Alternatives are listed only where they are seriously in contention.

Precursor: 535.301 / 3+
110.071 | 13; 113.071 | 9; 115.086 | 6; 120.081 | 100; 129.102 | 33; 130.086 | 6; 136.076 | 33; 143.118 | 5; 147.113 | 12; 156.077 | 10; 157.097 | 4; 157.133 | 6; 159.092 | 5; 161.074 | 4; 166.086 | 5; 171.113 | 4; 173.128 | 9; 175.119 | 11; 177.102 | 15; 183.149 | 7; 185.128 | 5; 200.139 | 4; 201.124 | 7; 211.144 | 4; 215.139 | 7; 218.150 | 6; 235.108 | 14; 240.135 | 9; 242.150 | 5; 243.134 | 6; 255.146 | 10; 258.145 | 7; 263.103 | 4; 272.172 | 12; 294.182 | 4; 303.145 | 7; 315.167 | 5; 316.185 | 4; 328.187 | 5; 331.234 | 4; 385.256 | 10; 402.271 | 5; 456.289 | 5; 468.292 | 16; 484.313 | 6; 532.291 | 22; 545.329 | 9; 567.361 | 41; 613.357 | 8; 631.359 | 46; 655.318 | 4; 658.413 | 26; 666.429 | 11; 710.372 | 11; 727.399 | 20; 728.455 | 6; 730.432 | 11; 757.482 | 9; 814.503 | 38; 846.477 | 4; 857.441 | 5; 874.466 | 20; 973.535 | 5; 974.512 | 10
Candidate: KLELENFVVM[Oxidation]IPR [98%]
Modified residues: oxidation on M10
Elemental formula: C73H122N18O20S
Bond coverage: 9 of 12
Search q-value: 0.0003
Order not shown by the fragments: K1-L4
Annotated peaks:
immonium F	120.081
y5	631.359
y5-CH4SO	567.361
y4	532.291
b7	874.466
b6	727.399
y4-CH4SO	468.292
y2	272.172
b6-NH3	710.372
y6-CH4SO	666.429
y1	175.119
y6	730.432
y3	385.256
y2-NH3	255.146
y8-NH3	974.512
b5	613.357
int(LE-CO)	215.139
int(IP-CO)	183.149
int(LE)	243.134
b4	484.313
b7-NH3	857.441
b8	973.535
a7	846.477
int(IP)	211.144
y5^2+	316.185

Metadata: Digestion of the proteins employed trypsin. Mass spectrometer Orbitrap Exploris 480, fragmentation HCD.